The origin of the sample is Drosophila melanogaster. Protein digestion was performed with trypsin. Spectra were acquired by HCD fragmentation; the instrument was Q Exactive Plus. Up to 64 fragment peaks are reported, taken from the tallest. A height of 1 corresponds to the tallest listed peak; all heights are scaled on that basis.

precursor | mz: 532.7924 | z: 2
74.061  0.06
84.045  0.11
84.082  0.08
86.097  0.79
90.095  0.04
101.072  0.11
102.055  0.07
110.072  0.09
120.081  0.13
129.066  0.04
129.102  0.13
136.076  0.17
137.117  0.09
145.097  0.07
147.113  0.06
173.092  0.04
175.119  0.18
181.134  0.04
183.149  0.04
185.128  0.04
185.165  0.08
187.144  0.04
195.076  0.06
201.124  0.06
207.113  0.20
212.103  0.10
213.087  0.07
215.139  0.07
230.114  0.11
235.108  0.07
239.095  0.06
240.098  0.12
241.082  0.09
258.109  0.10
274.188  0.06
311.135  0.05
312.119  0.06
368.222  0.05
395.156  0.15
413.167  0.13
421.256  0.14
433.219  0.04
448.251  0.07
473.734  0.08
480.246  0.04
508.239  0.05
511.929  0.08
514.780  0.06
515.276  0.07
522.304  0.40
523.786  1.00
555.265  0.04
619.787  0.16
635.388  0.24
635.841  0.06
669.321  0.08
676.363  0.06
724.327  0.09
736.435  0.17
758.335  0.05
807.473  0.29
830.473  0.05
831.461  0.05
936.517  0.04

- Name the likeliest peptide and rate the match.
  QEATLTFVR, 99%

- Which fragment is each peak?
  [(74.061, "imm T"), (84.045, "imm E-18"), (86.097, "imm L/I"), (101.072, "a1"), (102.055, "imm E"), (120.081, "imm F"), (145.097, "internal AT-28"), (173.092, "internal AT"), (175.119, "y1"), (187.144, "internal TL-28"), (215.139, "internal TL"), (230.114, "a2"), (240.098, "b2-18"), (241.082, "b2-17"), (258.109, "b2"), (274.188, "y2"), (311.135, "b3-18"), (312.119, "b3-17"), (413.167, "b4-17"), (421.256, "y3"), (522.304, "y4"), (523.786, "prec-18(2+)"), (635.388, "y5"), (736.435, "y6"), (807.473, "y7"), (936.517, "y8")]

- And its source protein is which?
  Glucosidase 2 subunit beta (GCS2beta, Q9VJD1), residues 231 to 239.

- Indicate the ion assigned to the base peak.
  m/z: 523.786 | Ion: prec-18(2+) | Description: the whole peptide after loss of water

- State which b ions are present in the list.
  b2.

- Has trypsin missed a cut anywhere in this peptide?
  No missed cleavages.